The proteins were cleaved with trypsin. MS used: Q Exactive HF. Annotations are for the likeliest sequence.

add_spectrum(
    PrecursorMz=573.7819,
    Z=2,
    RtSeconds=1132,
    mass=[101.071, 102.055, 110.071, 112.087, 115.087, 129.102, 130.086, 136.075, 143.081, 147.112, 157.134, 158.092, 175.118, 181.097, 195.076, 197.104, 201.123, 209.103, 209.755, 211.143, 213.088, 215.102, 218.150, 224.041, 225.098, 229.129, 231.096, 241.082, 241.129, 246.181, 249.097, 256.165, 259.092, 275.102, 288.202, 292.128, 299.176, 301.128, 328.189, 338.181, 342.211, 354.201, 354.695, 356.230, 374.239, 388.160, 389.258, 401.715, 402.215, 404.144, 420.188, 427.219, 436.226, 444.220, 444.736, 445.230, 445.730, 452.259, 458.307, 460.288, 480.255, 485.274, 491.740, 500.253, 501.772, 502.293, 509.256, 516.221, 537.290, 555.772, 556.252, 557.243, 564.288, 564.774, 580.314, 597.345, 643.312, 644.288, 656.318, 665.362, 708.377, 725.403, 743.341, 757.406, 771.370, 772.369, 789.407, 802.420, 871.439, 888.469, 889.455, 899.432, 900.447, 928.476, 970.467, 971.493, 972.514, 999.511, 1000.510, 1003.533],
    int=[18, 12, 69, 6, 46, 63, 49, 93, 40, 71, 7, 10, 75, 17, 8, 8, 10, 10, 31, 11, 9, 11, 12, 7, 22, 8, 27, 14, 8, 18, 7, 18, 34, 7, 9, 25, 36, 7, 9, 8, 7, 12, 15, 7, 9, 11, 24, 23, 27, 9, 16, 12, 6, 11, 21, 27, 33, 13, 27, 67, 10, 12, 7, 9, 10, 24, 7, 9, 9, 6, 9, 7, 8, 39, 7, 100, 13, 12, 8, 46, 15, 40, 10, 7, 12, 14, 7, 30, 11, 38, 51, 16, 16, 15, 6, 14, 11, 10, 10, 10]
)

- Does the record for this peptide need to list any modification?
  No.

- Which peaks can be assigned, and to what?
  y1 +R: 175.12
y2 +L: 288.20
y4 +AT: 460.29
y5 +H: 597.35
y5^2+: 299.18
y6 +Q: 725.40
y7 +Y: 888.47
y7^2+: 444.74
y8^2+ +E: 509.26
b2 +EE: 259.09
y1-NH3: 158.09
y5-NH3: 580.31
y6-NH3: 708.38
y6-H2O^2+: 354.20
y6-NH3^2+: 354.70
y7-NH3: 871.44
y7-NH3^2+: 436.23
y8-H2O^2+: 500.25
b2-H2O: 241.08
b3-H2O: 404.14
a1: 102.06
a2: 231.10
p-H2O^2+: 564.77
imm. Q: 101.07
imm. H: 110.07
imm. R-NH3: 112.09
imm. Y: 136.08

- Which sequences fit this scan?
  EEYQHATLR (confidence 0.99)

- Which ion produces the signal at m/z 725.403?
  m/z 725.403 is identified as y6, representing the last 6 residues (QHATLR), charge 1+.

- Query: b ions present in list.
  b2.